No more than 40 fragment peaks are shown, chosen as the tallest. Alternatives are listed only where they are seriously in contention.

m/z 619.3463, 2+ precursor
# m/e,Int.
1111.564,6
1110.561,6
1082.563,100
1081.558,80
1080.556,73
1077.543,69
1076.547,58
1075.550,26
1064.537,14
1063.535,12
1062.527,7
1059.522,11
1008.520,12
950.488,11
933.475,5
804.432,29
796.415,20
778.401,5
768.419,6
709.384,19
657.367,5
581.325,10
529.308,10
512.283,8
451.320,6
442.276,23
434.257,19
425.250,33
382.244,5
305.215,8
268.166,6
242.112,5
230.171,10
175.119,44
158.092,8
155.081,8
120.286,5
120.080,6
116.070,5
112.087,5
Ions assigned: {"175.119": "y1 +R", "442.276": "y4 +PGL", "529.308": "y5 +S", "657.367": "y6 +Q", "804.432": "y7 +F", "434.257": "b1 +[TMTpro]-E", "581.325": "b2 +F", "709.384": "b3 +Q", "796.415": "b4 +S", "950.488": "b6 +PG", "158.092": "y1-NH3", "425.250": "y4-NH3", "512.283": "y5-NH3", "778.401": "b4-H2O", "768.419": "a4", "242.112": "int(SPG)", "268.166": "int(PGL)", "112.087": "immonium R-NH3", "120.080": "immonium F", "305.215": "cleaved tag"}
Match: [TMTpro]-EFQSPGLR
Confidence: confident
Runners-up: none found
Mods: a TMTpro tag on the N-terminus | Formula: C49[13C]7H89N13[15N]2O16 | Monoisotopic mass: 1236.6787 Da | Intensity explained: 35% | Backbone bonds with an ion: 6 of 7 | Protein: Small integral membrane protein 8 (SMIM8, Q96KF7) | Residues: 19-26 | Measured neutral mass: 1236.678 Da | Order not shown by the fragments: P5-G6

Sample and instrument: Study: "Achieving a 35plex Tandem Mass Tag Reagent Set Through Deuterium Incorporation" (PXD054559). Taxon: Homo sapiens. The sample: material: cells. Protease: trypsin. Fragmentation | HCD.